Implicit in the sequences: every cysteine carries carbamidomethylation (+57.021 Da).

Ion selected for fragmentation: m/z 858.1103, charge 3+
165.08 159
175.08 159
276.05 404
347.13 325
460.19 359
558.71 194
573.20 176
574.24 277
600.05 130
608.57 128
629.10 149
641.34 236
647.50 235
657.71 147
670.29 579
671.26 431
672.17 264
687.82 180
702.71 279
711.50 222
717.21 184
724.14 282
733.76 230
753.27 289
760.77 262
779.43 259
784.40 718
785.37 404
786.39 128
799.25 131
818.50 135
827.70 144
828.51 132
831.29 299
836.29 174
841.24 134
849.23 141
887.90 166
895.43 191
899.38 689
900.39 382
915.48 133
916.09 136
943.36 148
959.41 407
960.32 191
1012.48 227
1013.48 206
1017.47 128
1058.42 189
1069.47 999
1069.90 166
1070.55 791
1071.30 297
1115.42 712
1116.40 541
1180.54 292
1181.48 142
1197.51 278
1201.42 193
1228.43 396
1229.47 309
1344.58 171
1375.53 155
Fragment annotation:
- y1, 175.08
- y2, 276.05
- y3, 347.13
- y4, 460.19
- y5, 573.20
- y6, 670.29
- y7, 784.40
- y8, 899.38
- y9, 1012.48
- y10, 1069.47
- y11, 1197.51
- y12, 1344.58
- b6, 717.21
- b7, 831.29
- b8, 959.41
- b9, 1058.42
- b10, 1115.42
- b11, 1228.43
- b12, 1375.53
- b16++, 895.43
- y11-NH3, 1180.54
- b17-NH3++ or b17-H2O++, 943.36
- y7 13C, 785.37
- y8 13C, 900.39
- b8 13C, 960.32
- b10 13C, 1116.40
- y11-NH3 13C, 1181.48
- b11 13C, 1229.47
Peptide candidates:
- TSEVYHNQVGIFQGLDNPIIATR [99%]
Precursor mass error: +0.4 ppm; Backbone bonds with an ion: 17 of 22; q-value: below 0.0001; Protein match: Anthranilate synthase, component II (Tery_5029, Q10UY3); Species: Trichodesmium erythraeum; Precursor neutral mass: 2571.309 Da

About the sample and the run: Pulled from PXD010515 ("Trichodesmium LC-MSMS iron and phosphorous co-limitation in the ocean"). The sample under study is from Trichodesmium erythraeum IMS101. The sample: strain: IMS101. Digestion: trypsin. Acquisition instrument: Orbitrap Fusion. MS2 resolution: low (0.5 m/z tolerance).